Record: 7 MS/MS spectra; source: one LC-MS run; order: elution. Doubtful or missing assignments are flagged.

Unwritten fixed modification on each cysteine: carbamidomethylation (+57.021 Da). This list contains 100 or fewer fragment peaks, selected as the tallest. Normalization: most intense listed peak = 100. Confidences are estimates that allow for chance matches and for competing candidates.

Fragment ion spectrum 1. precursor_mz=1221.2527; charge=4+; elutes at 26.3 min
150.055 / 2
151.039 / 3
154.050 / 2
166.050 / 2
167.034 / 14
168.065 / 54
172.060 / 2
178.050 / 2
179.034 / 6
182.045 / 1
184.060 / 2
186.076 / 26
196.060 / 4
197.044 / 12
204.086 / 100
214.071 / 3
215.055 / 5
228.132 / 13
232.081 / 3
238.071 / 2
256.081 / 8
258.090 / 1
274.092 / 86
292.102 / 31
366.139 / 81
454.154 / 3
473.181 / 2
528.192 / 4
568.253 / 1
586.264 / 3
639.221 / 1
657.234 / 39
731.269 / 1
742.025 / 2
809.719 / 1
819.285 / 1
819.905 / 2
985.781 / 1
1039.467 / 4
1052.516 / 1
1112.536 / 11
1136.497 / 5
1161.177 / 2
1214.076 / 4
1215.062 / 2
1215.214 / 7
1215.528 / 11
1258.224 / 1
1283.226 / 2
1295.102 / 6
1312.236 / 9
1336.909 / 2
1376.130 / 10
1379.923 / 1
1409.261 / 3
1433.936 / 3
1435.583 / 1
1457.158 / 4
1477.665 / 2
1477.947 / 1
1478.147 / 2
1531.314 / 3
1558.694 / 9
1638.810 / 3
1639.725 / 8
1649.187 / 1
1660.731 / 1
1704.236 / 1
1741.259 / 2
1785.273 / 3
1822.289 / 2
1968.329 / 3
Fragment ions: nothing assigned
Top hit: none found

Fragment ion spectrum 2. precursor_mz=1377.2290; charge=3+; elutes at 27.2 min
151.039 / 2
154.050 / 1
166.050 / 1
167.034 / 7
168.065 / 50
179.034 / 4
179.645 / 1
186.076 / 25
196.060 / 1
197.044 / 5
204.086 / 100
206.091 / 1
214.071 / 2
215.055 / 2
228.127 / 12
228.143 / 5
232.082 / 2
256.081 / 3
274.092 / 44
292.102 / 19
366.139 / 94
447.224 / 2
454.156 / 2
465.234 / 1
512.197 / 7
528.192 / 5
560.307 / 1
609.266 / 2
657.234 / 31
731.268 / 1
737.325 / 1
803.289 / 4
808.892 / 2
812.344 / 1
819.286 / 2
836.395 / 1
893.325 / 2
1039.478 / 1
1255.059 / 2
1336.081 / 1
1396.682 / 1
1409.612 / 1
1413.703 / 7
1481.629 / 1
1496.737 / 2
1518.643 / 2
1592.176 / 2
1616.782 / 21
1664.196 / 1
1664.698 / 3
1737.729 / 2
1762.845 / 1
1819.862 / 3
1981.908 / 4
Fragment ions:
y5: 609.266
y6: 737.325
y7: 836.395
b4: 465.234
b4-H2O: 447.224
b5-H2O: 560.307
HexNAc-2H2O: 168.065
HexNAc-H2O: 186.076
HexNAc: 204.086
NeuAc-H2O: 274.092
NeuAc: 292.102
HexHexNAc: 366.139
HexHexNAcFuc: 512.197
Hex2HexNAc: 528.192
HexHexNAcNeuAc: 657.234
Y1 2+: 808.892
Y0: 1413.703
Y1: 1616.782
Y1+Fuc: 1762.845
Y2: 1819.862
Y3: 1981.908
Top hit: ITYSIVQTN(+2715.96)CSK
Certainty: 0.90
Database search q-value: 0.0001

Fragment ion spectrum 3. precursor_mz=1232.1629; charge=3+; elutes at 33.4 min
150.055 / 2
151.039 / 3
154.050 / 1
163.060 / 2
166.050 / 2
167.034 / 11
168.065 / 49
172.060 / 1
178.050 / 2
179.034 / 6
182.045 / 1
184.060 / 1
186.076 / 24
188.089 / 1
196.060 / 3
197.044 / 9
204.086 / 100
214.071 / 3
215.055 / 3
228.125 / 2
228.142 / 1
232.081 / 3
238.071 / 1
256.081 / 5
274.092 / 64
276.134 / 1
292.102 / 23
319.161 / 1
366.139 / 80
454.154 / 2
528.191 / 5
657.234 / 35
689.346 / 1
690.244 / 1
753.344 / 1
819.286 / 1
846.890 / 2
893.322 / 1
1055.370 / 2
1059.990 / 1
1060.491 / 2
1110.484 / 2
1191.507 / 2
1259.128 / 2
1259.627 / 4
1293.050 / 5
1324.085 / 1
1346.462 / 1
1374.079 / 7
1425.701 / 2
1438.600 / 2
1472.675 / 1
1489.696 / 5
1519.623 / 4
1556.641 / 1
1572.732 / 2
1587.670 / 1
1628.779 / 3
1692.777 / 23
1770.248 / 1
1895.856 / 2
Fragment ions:
y3: 319.161
y7: 753.344
b3: 276.134
y7-CH4SO: 689.346
HexNAc-2H2O: 168.065
HexNAc-H2O: 186.076
HexNAc: 204.086
NeuAc-H2O: 274.092
NeuAc: 292.102
HexHexNAc: 366.139
Hex2HexNAc: 528.191
HexHexNAcNeuAc: 657.234
Y1 2+: 846.890
Y4 2+: 1110.484
Y5 2+: 1191.507
Y0: 1489.696
Y1: 1692.777
Y2: 1895.856
Top hit: GAFISN(+2204.77)FSM(+15.99)TVDGK
Certainty: 0.90
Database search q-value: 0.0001

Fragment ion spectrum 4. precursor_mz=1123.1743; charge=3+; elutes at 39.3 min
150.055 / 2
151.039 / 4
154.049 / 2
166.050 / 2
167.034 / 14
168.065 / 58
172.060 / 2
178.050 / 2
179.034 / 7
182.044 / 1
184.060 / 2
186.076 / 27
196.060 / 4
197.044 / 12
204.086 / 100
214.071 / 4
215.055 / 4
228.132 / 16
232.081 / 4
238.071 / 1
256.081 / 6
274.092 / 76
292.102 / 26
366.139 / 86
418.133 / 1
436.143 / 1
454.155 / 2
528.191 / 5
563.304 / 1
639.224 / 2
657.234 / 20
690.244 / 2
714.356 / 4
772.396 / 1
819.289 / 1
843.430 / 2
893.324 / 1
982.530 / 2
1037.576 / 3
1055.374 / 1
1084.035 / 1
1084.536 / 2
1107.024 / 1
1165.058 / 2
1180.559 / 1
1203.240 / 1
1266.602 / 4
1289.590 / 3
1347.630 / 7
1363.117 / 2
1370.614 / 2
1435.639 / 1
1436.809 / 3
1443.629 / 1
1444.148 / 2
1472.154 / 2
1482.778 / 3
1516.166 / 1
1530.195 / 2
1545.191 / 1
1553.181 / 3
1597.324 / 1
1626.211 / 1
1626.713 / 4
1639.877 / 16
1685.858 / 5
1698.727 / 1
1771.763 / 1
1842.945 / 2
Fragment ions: nothing assigned
Top hit: not identified

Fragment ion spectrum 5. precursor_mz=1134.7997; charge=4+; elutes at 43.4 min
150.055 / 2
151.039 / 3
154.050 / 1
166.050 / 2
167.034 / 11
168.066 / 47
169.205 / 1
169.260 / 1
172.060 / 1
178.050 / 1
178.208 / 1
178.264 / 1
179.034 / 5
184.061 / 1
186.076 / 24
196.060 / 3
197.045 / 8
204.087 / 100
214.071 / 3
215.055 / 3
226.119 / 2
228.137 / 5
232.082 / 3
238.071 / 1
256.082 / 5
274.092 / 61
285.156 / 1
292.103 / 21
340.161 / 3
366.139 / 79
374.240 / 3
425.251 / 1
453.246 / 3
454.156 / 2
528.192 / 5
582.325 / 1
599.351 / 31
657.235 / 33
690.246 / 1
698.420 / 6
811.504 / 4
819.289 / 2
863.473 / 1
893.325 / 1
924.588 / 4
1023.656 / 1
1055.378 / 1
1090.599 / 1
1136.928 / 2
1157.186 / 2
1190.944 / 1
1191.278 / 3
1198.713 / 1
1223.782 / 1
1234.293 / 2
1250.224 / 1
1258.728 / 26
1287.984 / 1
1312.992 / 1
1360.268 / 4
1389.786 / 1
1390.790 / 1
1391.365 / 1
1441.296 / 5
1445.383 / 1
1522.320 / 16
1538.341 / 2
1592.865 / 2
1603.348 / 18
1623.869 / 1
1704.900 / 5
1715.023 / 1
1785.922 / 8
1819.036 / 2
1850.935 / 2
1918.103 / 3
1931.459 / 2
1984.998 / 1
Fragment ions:
y3: 374.240
y5: 599.351
y6: 698.420
y7: 811.504
y8: 924.588
y9: 1023.656
y11: 1223.782
b3: 285.156
b8: 863.473
b10: 1090.599
b13: 1389.786
b16: 1715.023
y5-NH3: 582.325
HexNAc-2H2O: 168.066
HexNAc-H2O: 186.076
HexNAc: 204.087
HexHexNAc: 366.139
Hex2HexNAc: 528.192
Y0 2+: 1157.186
Y1 2+: 1258.728
Y2 2+: 1360.268
Y3 2+: 1441.296
Y4 2+: 1522.320
Y5 2+: 1603.348
int. PQ: 226.119
int. PQN: 340.161
int. PQNL: 453.246
b13 13C: 1390.790
Top hit: VGQLQLSHNLSLVILVPQNLK, glycosylated (about 2223 Da of glycan, composition uncertain)
Certainty: 0.90

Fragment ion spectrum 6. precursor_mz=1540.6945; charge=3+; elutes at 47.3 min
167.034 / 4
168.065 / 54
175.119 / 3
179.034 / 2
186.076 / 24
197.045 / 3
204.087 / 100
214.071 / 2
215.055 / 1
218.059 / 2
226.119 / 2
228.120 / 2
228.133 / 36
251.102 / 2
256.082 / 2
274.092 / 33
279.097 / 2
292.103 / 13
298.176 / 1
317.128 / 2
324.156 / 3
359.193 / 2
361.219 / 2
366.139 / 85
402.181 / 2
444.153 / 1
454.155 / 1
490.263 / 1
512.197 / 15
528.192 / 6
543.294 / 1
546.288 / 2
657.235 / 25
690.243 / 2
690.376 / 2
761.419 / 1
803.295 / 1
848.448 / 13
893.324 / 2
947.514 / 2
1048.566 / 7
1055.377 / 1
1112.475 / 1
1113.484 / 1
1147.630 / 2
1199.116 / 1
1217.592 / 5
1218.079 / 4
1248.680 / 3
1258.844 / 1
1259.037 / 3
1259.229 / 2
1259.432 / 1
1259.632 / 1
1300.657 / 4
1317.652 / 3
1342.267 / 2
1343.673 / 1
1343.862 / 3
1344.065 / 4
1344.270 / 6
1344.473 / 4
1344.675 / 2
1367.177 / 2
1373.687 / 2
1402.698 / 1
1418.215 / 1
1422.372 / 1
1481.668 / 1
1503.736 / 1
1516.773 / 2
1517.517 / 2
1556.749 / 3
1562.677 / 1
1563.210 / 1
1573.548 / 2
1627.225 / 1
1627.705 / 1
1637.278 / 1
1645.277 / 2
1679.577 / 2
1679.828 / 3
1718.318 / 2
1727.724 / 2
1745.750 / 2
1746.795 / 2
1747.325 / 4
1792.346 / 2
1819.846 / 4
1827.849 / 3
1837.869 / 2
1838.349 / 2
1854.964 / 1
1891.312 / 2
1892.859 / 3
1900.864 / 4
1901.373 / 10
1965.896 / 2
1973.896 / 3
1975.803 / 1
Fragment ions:
y1: 175.119
y3: 361.219
y4: 490.263
y6: 690.376
y7: 761.419
y8: 848.448
y9: 947.514
y10: 1048.566
y11: 1147.630
y12: 1248.680
y17: 1854.964
b2: 218.059
b3: 317.128
b5: 543.294
HexNAc-2H2O: 168.065
HexNAc-H2O: 186.076
HexNAc: 204.087
HexHexNAc: 366.139
HexHexNAcFuc: 512.197
Hex2HexNAc: 528.192
Y0 2+: 1199.116
Y1 2+: 1300.657
Y1+Fuc 2+: 1373.687
Y5 2+: 1645.277
int. LN: 228.133
int. SY: 251.102
int. TVSA: 359.193
Top hit: GCVLLSYLNETVTVSASLESVR carrying about 2223 Da of N-glycan of unsettled composition
Certainty: 0.90

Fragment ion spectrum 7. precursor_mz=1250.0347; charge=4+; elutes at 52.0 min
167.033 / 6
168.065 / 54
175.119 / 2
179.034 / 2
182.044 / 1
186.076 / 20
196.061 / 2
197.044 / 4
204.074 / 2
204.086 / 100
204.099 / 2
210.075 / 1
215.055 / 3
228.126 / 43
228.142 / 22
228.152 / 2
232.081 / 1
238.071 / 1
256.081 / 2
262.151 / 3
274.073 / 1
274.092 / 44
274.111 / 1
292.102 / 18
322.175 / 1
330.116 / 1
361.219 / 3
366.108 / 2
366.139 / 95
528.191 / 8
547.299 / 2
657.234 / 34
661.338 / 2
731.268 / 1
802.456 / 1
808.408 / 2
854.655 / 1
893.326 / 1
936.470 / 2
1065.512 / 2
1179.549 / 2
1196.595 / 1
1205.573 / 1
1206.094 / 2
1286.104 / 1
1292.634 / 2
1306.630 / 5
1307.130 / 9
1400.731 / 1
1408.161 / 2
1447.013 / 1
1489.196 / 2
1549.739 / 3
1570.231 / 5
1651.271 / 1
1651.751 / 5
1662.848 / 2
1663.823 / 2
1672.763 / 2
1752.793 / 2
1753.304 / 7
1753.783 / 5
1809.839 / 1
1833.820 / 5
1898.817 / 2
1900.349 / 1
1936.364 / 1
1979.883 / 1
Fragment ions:
y1: 175.119
y2: 262.151
y3: 361.219
y4: 547.299
y5: 661.338
y6: 808.408
y7: 936.470
y8: 1065.512
y9: 1179.549
y10: 1292.634
y12: 1549.739
HexNAc-2H2O: 168.065
HexNAc-H2O: 186.076
HexNAc: 204.086
HexHexNAc: 366.139
Hex2HexNAc: 528.191
Y1 2+: 1306.630
Y2 2+: 1408.161
Y3 2+: 1489.196
Y4 2+: 1570.231
Y5 2+: 1651.271
Y1 2+ 13C: 1307.130
Top hit: MLNTSSLLEQLNEQFNWVSR carrying about 2588 Da of N-glycan of unsettled composition
Certainty: 0.90

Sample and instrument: Conditions of this sample: material: serum. The protease used was trypsin. Ions fragmented via HCD.